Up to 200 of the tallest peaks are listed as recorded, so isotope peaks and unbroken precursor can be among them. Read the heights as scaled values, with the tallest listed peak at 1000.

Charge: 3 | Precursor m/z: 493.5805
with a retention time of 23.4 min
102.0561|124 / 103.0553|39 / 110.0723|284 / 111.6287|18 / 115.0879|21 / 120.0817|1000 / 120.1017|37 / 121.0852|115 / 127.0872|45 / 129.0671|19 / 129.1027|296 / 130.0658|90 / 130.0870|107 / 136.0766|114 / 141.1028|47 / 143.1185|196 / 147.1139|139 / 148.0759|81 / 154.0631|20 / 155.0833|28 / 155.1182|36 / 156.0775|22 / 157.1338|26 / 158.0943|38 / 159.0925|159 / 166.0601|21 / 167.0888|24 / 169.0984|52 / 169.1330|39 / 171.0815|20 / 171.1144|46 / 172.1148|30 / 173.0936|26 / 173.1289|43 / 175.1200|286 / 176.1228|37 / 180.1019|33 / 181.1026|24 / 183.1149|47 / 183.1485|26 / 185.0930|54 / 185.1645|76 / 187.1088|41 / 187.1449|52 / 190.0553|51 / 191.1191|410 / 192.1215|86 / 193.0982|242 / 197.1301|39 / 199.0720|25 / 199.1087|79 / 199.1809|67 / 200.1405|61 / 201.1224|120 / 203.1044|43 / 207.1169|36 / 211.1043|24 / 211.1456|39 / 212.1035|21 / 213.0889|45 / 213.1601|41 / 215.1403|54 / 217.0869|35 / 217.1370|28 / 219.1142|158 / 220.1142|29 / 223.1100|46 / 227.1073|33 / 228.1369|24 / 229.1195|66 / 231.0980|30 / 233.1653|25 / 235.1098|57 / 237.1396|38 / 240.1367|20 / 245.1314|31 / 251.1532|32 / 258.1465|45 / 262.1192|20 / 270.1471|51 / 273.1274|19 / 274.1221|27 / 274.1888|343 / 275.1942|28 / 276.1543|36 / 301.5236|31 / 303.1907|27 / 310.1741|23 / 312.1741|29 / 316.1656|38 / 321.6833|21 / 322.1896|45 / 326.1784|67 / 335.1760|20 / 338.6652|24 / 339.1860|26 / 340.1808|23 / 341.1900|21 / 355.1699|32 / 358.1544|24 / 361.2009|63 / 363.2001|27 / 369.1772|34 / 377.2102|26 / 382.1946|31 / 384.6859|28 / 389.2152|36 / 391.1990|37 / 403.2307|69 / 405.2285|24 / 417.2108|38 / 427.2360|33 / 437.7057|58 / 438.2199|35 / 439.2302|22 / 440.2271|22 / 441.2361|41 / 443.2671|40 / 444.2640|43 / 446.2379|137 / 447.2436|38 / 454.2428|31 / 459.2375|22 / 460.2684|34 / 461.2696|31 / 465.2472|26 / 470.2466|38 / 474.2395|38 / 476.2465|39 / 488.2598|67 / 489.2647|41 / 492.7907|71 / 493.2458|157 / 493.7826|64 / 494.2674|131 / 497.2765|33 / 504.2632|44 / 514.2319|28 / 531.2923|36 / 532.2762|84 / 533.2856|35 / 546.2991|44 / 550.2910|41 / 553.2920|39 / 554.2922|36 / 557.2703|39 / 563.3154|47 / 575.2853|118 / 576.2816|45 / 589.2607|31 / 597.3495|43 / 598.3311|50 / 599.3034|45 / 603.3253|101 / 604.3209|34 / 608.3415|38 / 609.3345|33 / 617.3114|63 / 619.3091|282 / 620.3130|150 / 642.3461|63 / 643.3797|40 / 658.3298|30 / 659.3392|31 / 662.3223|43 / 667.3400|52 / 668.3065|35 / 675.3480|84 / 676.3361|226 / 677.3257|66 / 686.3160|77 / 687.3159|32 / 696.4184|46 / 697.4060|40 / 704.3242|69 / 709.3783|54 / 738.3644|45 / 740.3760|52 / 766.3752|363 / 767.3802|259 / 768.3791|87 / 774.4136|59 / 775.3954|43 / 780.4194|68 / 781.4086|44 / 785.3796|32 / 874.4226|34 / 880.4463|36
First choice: TPAFAESVTEGDVR - 99%
Modified residues: none; Precursor error: +10.0 ppm; Intensity explained: 26%; Bond coverage: 11 of 13; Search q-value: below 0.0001; Protein match: Dihydrolipoyllysine-residue succinyltransferase component of 2-oxoglutarate dehydrogenase complex, mitochondrial (DLST, P36957); Residues: 75-88; Neutral mass: 1477.720 Da; Residues whose order the peaks leave open: T1-P2, E6-S7
Matched peaks: imm. E = 102.06, imm. F = 120.08, imm. F M+1 = 121.09, y1-NH3 = 158.09, a2 = 171.11, y1 = 175.12, y1 M+1 = 176.12, b2 = 199.11, b3 = 270.15, y2 = 274.19, y2 M+1 = 275.19, int. PAF = 316.17, y6^2 = 338.67, y3 = 389.22, b4 = 417.21, y4 = 446.24, y4 M+1 = 447.24, b5-H2O = 470.25, b5 = 488.26, b5 M+1 = 489.26, y5-H2O = 557.27, y5 = 575.29, y6-H2O = 658.33, y6 = 676.34, b7-H2O = 686.32, b7-H2O M+1 = 687.32, b7 = 704.32, y7 = 775.40, b8-H2O = 785.38

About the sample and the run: The sample was prepared from Homo sapiens. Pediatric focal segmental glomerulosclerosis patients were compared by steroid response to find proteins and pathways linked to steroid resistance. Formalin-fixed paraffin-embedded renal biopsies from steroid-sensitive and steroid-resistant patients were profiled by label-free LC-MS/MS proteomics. The peptides come from proteins digested with trypsin. Instrument: Q Exactive HF; fragmentation: HCD.